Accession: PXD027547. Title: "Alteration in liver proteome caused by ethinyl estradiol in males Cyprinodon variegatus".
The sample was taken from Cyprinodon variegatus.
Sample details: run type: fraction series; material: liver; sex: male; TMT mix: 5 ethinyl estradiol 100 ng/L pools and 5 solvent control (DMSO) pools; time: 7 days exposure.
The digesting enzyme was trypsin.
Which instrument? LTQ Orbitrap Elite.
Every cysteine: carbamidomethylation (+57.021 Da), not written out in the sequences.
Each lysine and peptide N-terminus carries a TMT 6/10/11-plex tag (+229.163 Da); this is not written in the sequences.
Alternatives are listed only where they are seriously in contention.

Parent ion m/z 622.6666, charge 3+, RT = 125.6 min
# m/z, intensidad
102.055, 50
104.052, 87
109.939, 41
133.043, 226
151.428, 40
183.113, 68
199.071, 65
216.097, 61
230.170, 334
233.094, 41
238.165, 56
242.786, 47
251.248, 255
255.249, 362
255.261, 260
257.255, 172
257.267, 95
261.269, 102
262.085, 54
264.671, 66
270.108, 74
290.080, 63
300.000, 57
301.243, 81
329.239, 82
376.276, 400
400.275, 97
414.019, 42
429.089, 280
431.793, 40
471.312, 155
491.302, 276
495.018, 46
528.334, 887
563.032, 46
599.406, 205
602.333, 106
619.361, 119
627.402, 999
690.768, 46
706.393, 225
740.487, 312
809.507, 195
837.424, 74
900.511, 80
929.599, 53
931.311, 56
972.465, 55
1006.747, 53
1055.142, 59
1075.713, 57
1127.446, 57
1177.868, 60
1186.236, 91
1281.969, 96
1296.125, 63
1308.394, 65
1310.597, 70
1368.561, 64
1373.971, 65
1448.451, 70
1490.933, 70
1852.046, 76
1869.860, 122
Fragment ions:
102.055	immonium E
104.052	immonium M
133.043	immonium C(cam)
216.097	int. SQ
230.170	intact tag
262.085	int. CE-CO
290.080	int. CE
301.243	a1
329.239	b1
376.276	y1
400.275	b2
471.312	b3
491.302	y2
528.334	b4
599.406	a5
602.333	y3-NH3
619.361	y3
627.402	b5
706.393	y4
740.487	b6
900.511	b7
Best hit: VAAGVLCEMSQDK, 99%
Chemical formula: C73[13C]8H138N18[15N]2O25S2 | Protein match: Junction plakoglobin a (A0A3Q2EG32) | Observed mass: 1864.978 Da | Order not fixed by the main ion series: E8-M9